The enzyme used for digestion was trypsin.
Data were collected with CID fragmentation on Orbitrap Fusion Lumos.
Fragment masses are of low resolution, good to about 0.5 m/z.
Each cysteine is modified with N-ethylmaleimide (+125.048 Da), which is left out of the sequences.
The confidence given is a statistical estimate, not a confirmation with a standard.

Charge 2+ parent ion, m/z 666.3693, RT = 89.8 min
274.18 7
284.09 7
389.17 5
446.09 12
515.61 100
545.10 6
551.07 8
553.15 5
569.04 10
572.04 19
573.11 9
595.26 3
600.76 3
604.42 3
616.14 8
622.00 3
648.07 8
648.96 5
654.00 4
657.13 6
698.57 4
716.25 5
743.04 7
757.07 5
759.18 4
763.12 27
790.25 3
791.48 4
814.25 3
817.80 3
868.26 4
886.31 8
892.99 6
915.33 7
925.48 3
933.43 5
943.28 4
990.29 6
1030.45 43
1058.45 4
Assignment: TSLPGIFAVGDVR (0.99)
Modified residues: none
Chemical formula: C60H98N16O18
Theoretical neutral mass: 1330.7245 Da
Backbone bonds with an ion: 9 of 12
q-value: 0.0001
Precursor neutral mass: 1330.724 Da
Ion assignments:
389.17 → y3
446.09 → y4
545.10 → y5
616.14 → y6
763.12 → y7
933.43 → y9
1030.45 → y10
515.61 → y10^2
572.04 → y11^2
569.04 → b6
716.25 → b7
886.31 → b9
943.28 → b10
1058.45 → b11
284.09 → b3-18
551.07 → b6-18
868.26 → b9-18
925.48 → b10-18